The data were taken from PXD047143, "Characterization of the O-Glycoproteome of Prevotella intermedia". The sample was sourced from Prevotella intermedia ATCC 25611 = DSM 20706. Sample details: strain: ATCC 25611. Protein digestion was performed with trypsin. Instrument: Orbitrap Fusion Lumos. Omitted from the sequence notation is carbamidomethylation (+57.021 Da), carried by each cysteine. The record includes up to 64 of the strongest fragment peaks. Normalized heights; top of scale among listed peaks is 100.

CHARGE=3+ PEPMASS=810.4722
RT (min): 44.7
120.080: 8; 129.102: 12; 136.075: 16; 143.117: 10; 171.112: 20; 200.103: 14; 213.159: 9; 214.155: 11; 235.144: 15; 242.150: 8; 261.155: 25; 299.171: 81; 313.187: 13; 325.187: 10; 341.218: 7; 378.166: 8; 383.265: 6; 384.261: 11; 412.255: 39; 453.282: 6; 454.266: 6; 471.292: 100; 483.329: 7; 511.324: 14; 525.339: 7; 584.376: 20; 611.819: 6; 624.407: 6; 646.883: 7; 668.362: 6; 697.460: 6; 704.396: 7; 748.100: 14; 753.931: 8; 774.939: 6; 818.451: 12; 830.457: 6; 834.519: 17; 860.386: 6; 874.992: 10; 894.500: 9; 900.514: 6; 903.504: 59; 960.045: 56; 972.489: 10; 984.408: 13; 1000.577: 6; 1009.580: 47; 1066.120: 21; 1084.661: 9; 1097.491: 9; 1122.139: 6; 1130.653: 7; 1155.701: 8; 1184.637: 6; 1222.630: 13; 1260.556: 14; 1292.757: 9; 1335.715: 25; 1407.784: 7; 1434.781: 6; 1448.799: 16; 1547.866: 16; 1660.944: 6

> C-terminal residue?
Lysine (K).

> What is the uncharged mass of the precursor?
With 1.00728 as the proton mass, (m/z − 1.00728) × 3 = 2428.395 Da.

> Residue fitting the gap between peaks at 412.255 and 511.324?
The step is 99.069; valine (V) has residue mass 99.068 and matches it.

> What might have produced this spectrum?
  VAQIVLGLEVDHAHIHLLPINK - confident

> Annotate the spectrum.
261.16 y_2+; 471.29 y_4+; 584.38 y_5+; 697.46 y_6+; 834.52 y_7+; 1084.66 y_9+; 1155.70 y_10+; 1292.76 y_11+; 646.88 y_11++; 1407.78 y_12+; 704.40 y_12++; 753.93 y_13++; 818.45 y_14++; 874.99 y_15++; 903.50 y_16++; 960.05 y_17++; 1009.58 y_18++; 1066.12 y_19++; 171.11 b_2+; 299.17 b_3+; 412.26 b_4+; 511.32 b_5+; 624.41 b_6+; 129.10 y_1-H2O+; 453.28 y_4-H2O+; 454.27 y_4-NH3+; 894.50 y_16-H2O++; 1000.58 y_18-H2O++; 143.12 a_2+; 384.26 a_4+; 483.33 a_5+; 200.10 internal AQ; 213.16 internal IV; 214.16 internal QI-CO; 242.15 internal QI; 313.19 internal AQI; 325.19 internal PIN; 341.22 internal QIV; 383.27 internal IVLG

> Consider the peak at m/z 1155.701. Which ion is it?
The signal at m/z 1155.701 corresponds to y_10+, namely the last 10 residues (AHIHLLPINK), charge 1+.

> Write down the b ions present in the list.
b2, b3, b4, b5 and b6.